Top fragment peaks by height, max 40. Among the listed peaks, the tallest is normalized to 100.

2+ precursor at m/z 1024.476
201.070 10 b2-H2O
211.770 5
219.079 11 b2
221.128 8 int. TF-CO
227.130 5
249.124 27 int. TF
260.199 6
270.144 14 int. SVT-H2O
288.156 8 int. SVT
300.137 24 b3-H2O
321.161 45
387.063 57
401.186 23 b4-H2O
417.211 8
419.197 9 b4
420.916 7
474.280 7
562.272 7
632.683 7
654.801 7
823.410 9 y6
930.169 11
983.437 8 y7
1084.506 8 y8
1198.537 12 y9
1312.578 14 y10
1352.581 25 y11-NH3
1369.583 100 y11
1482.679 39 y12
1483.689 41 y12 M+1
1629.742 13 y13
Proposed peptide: MSVTFIGNNTC[Carbamidomethyl]IQEMFR, 99%
PTMs: carbamidomethylation on C11
Molecular formula: C87H138N24O27S3
Matched intensity: 70%
Backbone bonds with an ion: 9 of 16
Precursor neutral mass: 2046.937 Da
Order not shown by the fragments: M1-S2, V3-T4, I12-R17

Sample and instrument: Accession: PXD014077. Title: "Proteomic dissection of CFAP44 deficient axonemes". Material from Leishmania mexicana MHOM/GT/2001/U1103 was analysed. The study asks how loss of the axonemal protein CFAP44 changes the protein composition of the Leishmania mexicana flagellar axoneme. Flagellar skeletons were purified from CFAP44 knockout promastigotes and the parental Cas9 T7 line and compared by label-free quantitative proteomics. The sample: strain: MHOM/GT/2001/U1103 Cas9 T7; material: flagellar skeletons (axonemes) of promastigotes; genotype: parental (Cas9 T7); extract: detergent- and salt-insoluble flagellar skeleton fraction. The peptides result from digestion with trypsin. Run on Q Exactive, fragmented with HCD.